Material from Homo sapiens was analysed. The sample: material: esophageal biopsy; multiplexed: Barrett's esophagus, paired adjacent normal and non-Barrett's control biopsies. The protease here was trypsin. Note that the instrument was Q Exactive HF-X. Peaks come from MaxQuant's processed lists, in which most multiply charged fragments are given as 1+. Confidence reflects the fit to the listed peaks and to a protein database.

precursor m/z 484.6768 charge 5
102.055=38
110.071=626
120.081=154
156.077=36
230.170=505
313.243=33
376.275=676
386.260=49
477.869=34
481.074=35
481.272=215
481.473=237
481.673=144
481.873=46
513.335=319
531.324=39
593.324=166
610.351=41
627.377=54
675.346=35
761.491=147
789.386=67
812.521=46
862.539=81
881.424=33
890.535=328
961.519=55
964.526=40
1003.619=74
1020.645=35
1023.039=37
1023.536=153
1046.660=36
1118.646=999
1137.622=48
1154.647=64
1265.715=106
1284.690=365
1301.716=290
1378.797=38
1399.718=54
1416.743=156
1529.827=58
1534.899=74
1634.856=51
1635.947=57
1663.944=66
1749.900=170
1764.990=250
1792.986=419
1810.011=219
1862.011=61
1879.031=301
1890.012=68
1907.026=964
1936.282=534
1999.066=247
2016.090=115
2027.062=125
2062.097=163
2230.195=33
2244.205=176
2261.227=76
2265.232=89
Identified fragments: b6 1118.646 | b12 1907.026 | y1 376.275 | immonium H 110.071 | cleaved tag 230.170 | b11 1792.986 | y8-NH3 1284.690 | b4 890.535 | y2 513.335 | a12 1879.031 | y8 1301.716 | a11 1764.990 | precursor-NH3^5 13C 481.473 | precursor-NH3^5 481.272 | y9 1416.743 | immonium F 120.081 | b3 761.491 | precursor-NH3^5 13C2 481.673 | b13-NH3 2027.062 | b7 1265.715 | a4 862.539 | b5 1003.619 | b9 1534.899 | b12-NH3 1890.012 | b10 1663.944 | y7 1154.647 | y10 1529.827 | a10 1635.947 | y9-NH3 1399.718 | y3 627.377 | y7-NH3 1137.622 | precursor-NH3^5 13C3 481.873 | y3-NH3 610.351 | immonium E 102.055 | b8 1378.797 | precursor-H2O^5 481.074
Suggested sequence: (+229.16)-SSK(+229.16)ELDFLREENHK(+229.16) (firm, 99%)
Elemental formula: C98[13C]12H178N25[15N]3O32; Calculated monoisotopic mass: 2418.3476 Da; Bonds covered: 11 of 13; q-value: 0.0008; Protein: Periplakin (PPL, O60437); Species: Homo sapiens; Order not shown by the fragments: S1-K3